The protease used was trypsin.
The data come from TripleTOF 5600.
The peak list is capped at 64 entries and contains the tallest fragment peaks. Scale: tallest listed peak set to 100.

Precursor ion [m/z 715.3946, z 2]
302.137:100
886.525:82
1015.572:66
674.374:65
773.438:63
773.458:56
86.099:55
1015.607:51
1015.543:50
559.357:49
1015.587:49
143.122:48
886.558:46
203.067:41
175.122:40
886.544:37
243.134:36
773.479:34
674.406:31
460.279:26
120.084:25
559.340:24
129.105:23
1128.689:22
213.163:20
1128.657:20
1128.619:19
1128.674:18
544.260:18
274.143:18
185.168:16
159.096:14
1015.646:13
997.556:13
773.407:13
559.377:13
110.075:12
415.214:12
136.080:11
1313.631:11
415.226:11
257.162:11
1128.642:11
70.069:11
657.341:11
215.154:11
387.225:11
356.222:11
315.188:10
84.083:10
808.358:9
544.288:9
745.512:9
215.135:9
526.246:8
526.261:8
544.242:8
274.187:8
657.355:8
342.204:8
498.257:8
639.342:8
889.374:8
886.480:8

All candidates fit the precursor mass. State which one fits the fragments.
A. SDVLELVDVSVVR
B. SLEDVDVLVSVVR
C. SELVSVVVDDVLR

A
Matching the b and y ions to the spectrum gives 15 for A, 6 for B and 1 for C.

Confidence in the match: very strong, 99%
Peaks accounted for: Imm-L/I 86.099; y1 175.122; b2 203.067; int(LE) 243.134; y2-NH3 257.162; a3 274.143; y2 274.187; b3 302.137; int(VLE) 342.204; y7++ 387.225; b4 415.214; y4 460.279; b5-H2O 526.246; b5 544.260; y5 559.357; b6-H2O 639.342; b6 657.341; y6-NH3 657.355; y6 674.374; y7 773.458; y8 886.544; y9-H2O 997.556; y9 1015.572; y10 1128.657